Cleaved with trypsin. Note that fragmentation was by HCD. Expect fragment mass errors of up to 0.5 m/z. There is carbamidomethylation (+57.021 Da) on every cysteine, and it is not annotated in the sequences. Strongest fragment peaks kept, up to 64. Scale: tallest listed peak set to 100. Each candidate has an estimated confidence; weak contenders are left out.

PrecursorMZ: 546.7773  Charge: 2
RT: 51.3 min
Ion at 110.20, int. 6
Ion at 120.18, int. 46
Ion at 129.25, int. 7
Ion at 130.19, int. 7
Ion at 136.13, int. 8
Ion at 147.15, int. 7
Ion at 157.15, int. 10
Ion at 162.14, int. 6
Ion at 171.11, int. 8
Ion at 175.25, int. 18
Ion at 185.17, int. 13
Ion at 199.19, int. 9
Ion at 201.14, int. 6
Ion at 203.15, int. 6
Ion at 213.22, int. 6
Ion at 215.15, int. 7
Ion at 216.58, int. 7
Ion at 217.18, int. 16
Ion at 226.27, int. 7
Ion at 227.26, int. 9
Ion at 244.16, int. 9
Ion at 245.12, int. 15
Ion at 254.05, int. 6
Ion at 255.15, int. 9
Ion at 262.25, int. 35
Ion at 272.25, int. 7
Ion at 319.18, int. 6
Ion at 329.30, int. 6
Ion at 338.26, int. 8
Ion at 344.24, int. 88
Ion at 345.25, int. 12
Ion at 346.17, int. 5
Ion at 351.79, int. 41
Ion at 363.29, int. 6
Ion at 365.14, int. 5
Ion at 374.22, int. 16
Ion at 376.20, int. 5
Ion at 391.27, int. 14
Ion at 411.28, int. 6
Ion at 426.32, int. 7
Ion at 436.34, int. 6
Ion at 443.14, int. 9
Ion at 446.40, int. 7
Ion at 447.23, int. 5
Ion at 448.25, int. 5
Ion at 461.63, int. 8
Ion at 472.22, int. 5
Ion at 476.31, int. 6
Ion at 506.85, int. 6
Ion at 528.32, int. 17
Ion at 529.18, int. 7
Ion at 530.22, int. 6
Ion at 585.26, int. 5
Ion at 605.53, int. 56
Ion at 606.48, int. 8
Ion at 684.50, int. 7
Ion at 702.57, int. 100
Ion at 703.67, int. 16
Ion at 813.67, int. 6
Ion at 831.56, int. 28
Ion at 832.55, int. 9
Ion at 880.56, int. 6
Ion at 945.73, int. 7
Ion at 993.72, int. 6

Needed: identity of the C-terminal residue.
Arginine (R)

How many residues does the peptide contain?
9 amino acid residues.

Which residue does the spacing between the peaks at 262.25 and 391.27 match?
The residue matching the gap of 129.02 is glutamate (E), residue mass 129.04.

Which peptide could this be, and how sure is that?
FNEPPGIYR (0.99)

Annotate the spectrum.
y6 (702.57) | y5 (605.53) | y6^2 (351.79) | b2 (262.25) | y7 (831.56) | y1 (175.25) | y6 M+1 (703.67) | b3-NH3 (374.22) | b2-NH3 (245.12) | b3 (391.27) | y1-H2O (157.15) | y7 M+1 (832.55) | b2-H2O (244.16) | y2 (338.26) | y5 M+1 (606.48) | imm Y (136.13) | y8 (945.73) | y6-H2O (684.50) | a3 (363.29) | b5 (585.26)